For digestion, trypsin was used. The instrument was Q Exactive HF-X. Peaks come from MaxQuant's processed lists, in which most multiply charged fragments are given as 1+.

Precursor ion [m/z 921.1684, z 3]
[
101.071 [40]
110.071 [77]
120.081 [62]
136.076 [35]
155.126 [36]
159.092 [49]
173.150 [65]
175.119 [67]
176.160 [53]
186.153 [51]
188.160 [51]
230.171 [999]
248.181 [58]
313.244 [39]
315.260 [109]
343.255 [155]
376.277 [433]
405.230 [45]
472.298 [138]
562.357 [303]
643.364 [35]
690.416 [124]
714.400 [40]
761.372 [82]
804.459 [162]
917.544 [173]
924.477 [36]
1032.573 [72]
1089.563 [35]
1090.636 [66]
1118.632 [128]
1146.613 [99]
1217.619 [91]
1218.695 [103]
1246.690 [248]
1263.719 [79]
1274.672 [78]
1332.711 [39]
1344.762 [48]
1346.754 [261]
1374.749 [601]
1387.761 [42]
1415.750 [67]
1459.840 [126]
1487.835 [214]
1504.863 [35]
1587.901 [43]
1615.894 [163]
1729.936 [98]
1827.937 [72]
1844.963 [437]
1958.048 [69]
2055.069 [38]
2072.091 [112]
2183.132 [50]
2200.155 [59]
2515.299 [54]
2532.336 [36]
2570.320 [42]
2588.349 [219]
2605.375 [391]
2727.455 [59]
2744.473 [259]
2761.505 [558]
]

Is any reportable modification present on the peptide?
Yes, this peptide carries a TMT 6/10/11-plex tag on the N-terminus, carbamidomethylation on C3, a TMT 6/10/11-plex tag on K5 and a TMT 6/10/11-plex tag on K16.

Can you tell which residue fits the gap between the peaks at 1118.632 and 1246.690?
The peaks are 128.058 apart, matching glutamine (Q) with residue mass 128.059.

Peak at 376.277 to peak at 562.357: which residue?
The step is 186.080; tryptophan (W) has residue mass 186.079 and matches it.

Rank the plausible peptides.
[+229.1629]-LEC[+57.0215]EK[+229.1629]QQIQNDLNQWK[+229.1629]
Estimated probability: 99%

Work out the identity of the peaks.
101.071 immonium Q, 159.092 immonium W, 230.171 cleaved tag, 315.260 a1, 343.255 b1, 376.277 y1, 472.298 b2, 562.357 y2, 690.416 y3, 761.372 b4, 804.459 y4, 917.544 y5, 1032.573 y6, 1090.636 a5, 1118.632 b5, 1146.613 y7, 1218.695 a6, 1246.690 b6, 1274.672 y8, 1346.754 a7, 1374.749 b7, 1387.761 y9, 1459.840 a8, 1487.835 b8, 1587.901 a9, 1615.894 b9, 1729.936 b10, 1827.937 b11-NH3, 1844.963 b11, 1958.048 b12, 2055.069 b13-NH3, 2072.091 b13, 2183.132 b14-NH3, 2200.155 b14, 2761.505 precursor